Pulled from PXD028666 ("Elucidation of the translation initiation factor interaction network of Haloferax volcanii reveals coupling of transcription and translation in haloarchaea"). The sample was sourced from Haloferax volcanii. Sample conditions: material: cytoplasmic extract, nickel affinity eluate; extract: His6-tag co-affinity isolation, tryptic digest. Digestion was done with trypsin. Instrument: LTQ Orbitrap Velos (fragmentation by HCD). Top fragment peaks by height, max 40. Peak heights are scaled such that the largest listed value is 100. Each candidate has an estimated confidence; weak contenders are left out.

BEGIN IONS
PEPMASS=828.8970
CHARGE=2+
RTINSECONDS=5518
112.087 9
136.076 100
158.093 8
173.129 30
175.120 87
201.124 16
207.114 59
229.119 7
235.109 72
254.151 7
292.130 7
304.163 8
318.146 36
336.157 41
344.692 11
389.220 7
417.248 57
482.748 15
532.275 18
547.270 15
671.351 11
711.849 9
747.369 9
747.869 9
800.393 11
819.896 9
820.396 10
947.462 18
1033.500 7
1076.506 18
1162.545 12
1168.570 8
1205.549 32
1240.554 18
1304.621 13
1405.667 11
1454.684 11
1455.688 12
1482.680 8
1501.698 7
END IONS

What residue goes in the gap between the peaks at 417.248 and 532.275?
A gap of 115.027 fits aspartate (D), residue mass 115.027.

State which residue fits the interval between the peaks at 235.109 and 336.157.
Observed difference: 101.048. Matching residue: threonine (T). Residue mass: 101.048.

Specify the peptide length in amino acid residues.
Number of residues: 13.

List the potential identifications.
YATVEEFERDLER
Posterior probability: 99%

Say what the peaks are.
immonium R-NH3	112.087
immonium Y	136.076
y1-NH3	158.093
internal TV-CO	173.129
y1	175.120
internal TV	201.124
a2	207.114
internal VE	229.119
b2	235.109
y2	304.163
b3-H2O	318.146
b3	336.157
y3	417.248
y7++	482.748
y4	532.275
y8++	547.270
y5-NH3	671.351
y11++	711.849
y12++	747.369
y12++ 13C	747.869
y6-NH3	800.393
precursor-H2O++	819.896
precursor-H2O++ 13C	820.396
y7-NH3	947.462
y8-NH3	1076.506
y9-NH3	1205.549
b10	1240.554
y10-NH3	1304.621
y11-NH3	1405.667
a12	1454.684
a12 13C	1455.688
b12	1482.680

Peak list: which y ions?
y1, y2, y3, y4, y7, y8, y11 and y12.

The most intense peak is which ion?
m/z 136.076 is immonium Y: the immonium ion of tyrosine.